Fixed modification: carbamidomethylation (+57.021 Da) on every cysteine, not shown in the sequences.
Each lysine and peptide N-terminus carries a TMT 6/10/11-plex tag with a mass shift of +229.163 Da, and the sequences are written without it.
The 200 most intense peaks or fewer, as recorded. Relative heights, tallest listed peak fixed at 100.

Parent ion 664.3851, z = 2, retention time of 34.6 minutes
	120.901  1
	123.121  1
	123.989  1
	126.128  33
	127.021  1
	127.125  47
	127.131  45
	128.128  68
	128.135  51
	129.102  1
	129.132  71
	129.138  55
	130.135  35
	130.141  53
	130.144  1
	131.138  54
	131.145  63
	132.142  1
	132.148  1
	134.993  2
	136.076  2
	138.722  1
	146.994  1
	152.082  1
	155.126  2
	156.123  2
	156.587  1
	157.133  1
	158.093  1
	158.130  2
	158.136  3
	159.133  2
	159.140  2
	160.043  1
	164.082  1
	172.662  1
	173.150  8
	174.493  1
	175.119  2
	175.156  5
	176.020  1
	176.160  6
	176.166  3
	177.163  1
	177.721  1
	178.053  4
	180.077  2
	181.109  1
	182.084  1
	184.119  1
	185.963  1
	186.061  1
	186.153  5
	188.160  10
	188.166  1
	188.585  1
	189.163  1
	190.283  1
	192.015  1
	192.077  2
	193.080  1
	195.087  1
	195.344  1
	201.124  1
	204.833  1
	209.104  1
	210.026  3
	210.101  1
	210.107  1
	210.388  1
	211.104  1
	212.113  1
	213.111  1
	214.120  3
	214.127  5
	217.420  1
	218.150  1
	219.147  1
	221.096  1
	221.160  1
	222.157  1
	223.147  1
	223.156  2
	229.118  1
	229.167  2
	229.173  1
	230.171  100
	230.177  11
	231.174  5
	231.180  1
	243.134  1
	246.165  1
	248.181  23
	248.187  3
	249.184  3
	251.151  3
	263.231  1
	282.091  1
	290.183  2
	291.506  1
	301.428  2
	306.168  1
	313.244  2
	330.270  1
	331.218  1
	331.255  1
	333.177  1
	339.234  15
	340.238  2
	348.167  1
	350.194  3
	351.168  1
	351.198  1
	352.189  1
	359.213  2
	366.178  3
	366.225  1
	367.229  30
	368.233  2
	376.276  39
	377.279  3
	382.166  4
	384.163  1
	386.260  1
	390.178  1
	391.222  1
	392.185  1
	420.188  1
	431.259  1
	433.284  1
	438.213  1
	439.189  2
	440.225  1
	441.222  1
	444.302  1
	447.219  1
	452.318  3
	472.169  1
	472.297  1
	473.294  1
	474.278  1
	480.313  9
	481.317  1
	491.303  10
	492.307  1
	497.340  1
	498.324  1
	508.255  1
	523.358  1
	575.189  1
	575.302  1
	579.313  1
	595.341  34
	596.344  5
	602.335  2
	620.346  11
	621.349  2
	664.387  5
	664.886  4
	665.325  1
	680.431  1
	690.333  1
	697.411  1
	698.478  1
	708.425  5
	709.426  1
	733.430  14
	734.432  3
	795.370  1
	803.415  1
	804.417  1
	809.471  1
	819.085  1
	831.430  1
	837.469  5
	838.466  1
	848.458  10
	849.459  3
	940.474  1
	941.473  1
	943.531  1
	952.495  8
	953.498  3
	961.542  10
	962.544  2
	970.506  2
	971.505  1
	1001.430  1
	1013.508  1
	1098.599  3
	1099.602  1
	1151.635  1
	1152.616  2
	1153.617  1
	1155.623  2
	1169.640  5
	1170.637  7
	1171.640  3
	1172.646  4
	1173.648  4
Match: HLDIEDK, 99%
Modifications: only the fixed ones; Formula: C53[13C]8H100N12[15N]2O18; Precursor mass error: +0.6 ppm; Cleavages seen: 6 of 6; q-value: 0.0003; Source protein: Coiled-coil-helix-coiled-coil-helix domain containing 3 (Chchd3, D3Z0L4); Organism: Mus musculus
Identified fragments: whole tag (230.171), reporter (129.132), reporter (128.128), reporter (131.145), reporter (129.138), reporter (131.138), reporter (130.141), reporter (128.135), reporter (127.125), reporter (127.131), y_1 (376.276), reporter (130.135), b_3 (595.341), reporter (126.128), b_1 (367.229), a_1 (339.234), y_4 (733.430), y_3 (620.346), y_6 (961.542), y_2 (491.303), y_5 (848.458), b_2 (480.313), b_6 (952.495), whole tag isotope (231.174), b_3 isotope (596.344), parent++ (664.387), b_5 (837.469), b_4 (708.425), parent++ isotope (664.886), y_1 isotope (377.279), y_5 isotope (849.459), y_4 isotope (734.432), a_2 (452.318), b_6 isotope (953.498), y_6 isotope (962.544), b_1 isotope (368.233), y_3 isotope (621.349), y_3-H2O (602.335), a_1 isotope (340.238), reporter (130.144), int(LD-CO) (201.124), a_5 (809.471), reporter isotope (132.142), b_2 isotope (481.317), a_4 (680.431), y_2 isotope (492.307), reporter isotope (132.148), int(LD) (229.118), y_2-NH3 (474.278), b_4 isotope (709.426), y_6-H2O (943.531), int(IE) (243.134), b_5 isotope (838.466), y_5-NH3 (831.430), y_2-H2O (473.294)

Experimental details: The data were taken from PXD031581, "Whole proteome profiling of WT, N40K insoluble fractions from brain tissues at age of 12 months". The sample analysed here came from Mus musculus. Sample conditions: run type: fraction series; material: hippocampus; time: 12 months of age; extract: RIPA-insoluble fraction (8 M urea, 2% SDS); tmt mix: wild type and N40K transgenic; fraction: 34. Peptides were produced with trypsin as the protease. Fragmentation by HCD; spectra measured on Q Exactive HF.